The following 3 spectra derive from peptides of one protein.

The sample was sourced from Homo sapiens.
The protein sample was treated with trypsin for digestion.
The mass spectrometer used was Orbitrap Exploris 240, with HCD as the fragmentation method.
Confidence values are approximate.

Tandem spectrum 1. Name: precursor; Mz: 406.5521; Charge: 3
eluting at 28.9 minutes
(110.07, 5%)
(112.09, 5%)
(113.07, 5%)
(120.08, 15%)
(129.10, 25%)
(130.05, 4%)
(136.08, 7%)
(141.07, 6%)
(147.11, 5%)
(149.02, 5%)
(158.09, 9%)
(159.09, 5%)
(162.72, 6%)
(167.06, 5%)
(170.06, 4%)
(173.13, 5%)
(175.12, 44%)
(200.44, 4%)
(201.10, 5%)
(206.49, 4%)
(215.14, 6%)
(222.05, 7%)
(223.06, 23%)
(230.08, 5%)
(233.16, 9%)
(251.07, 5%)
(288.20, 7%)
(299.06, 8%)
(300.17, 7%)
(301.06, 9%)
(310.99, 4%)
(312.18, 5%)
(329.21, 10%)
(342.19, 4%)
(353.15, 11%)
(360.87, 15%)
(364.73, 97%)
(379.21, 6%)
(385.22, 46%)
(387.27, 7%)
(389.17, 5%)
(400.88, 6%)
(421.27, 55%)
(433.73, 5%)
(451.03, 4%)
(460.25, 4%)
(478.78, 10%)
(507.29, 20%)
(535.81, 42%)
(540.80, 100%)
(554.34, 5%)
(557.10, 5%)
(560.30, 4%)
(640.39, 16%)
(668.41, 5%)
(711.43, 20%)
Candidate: M[Oxidation]GGDIANRVLR
Match confidence: 99%
Fragment matches: 364.73 -> y6++, 421.27 -> y7++, 385.22 -> parent-CH4SO+++, 175.12 -> y1, 535.81 -> y10++, 711.43 -> y6-NH3, 507.29 -> y9++, 640.39 -> y5-NH3, 329.21 -> y5++, 478.78 -> y8++, 158.09 -> y1-NH3, 387.27 -> y3, 288.20 -> y2, 141.07 -> b2-CH4SO, 400.88 -> parent-NH3+++, 112.09 -> imm. R-NH3, 230.08 -> internal GGD, 342.19 -> internal ANR

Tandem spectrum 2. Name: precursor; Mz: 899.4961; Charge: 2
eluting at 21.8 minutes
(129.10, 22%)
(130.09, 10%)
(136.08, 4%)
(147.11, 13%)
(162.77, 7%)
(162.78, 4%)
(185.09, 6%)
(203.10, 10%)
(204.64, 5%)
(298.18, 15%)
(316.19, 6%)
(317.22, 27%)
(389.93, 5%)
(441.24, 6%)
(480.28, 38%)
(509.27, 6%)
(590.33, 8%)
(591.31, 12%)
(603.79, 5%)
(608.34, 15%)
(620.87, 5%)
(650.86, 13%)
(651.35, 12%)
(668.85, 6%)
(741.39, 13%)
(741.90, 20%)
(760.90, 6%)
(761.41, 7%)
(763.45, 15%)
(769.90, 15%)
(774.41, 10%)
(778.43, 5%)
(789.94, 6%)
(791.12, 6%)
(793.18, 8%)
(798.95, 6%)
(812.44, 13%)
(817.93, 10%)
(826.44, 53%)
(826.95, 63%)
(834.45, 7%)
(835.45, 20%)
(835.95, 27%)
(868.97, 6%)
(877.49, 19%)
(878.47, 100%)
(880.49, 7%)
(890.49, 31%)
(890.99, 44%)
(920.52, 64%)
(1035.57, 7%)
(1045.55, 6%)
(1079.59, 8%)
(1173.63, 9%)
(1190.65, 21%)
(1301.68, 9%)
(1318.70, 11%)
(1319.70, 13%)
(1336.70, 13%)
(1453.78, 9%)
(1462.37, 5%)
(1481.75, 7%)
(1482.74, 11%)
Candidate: TTIYKRDPSKQYGLK
Match confidence: 99%
Fragment matches: 878.47 -> b7, 920.52 -> y8, 826.95 -> b14++ isotope, 826.44 -> b14++, 890.99 -> parent-NH3++, 480.28 -> y4, 890.49 -> parent-H2O++, 317.22 -> y3, 129.10 -> y1-H2O, 1190.65 -> b10, 741.90 -> y12++, 769.90 -> b13++, 608.34 -> y5, 298.18 -> b3-H2O, 763.45 -> b6, 1319.70 -> b11 isotope, 741.39 -> b12++, 650.86 -> b11-H2O++, 147.11 -> y1, 651.35 -> b11-NH3++, 591.31 -> y5-NH3, 1318.70 -> b11, 1482.74 -> b12 isotope, 203.10 -> b2, 130.09 -> y1-NH3, 817.93 -> b14-NH3++, 1301.68 -> b11-NH3, 1173.63 -> b10-NH3, 1453.78 -> a12, 1481.75 -> b12, 761.41 -> b13-H2O++ isotope, 509.27 -> y9-H2O++, 316.19 -> b3, 185.09 -> b2-H2O, 789.94 -> y13-NH3++, 441.24 -> internal PSKQ, 760.90 -> b13-H2O++, 136.08 -> imm. Y

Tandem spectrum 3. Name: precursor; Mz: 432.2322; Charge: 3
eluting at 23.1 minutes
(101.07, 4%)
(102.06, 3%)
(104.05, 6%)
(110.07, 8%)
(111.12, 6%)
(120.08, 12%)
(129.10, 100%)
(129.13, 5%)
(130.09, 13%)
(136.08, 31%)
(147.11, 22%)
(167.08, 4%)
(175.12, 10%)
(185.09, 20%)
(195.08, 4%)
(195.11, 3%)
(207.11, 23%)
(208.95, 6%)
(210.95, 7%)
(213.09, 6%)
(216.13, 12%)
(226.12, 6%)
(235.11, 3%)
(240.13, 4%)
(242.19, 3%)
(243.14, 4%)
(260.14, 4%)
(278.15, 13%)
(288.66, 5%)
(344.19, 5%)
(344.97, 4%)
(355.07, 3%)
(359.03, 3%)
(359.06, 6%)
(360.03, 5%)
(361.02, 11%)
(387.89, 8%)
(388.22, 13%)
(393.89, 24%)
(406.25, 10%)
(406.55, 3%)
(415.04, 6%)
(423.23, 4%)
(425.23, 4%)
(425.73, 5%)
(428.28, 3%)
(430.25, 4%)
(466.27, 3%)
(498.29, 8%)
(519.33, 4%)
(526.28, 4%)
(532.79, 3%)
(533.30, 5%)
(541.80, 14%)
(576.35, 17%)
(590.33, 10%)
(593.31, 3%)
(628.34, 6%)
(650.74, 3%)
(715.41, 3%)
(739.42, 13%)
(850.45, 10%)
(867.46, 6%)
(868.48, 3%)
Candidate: DPSKQYGLKMK
Match confidence: 99%
Fragment matches: 129.10 -> y1-H2O, 136.08 -> imm. Y, 393.89 -> y10+++, 147.11 -> y1, 185.09 -> a2, 576.35 -> y5, 541.80 -> y9++, 130.09 -> y1-NH3, 739.42 -> y6, 278.15 -> y2, 850.45 -> y7-NH3, 590.33 -> y10++, 406.25 -> y3, 498.29 -> y8++, 213.09 -> b2, 104.05 -> imm. M, 867.46 -> y7, 425.73 -> y7-NH3++, 344.19 -> internal SKQ, 430.25 -> internal GLKM, 101.07 -> imm. Q, 195.08 -> b2-H2O, 519.33 -> y4, 260.14 -> y2-H2O, 532.79 -> y9-H2O++, 195.11 -> y3-NH3++

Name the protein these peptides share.
Proliferation-associated protein 2G4 (PA2G4, Q9UQ80).

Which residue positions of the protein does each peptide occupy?
MGGDIANRVLR (23-33), TTIYKRDPSKQYGLK (244-258), DPSKQYGLKMK (250-260).

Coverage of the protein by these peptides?
28 of 394 amino acid residues (7%).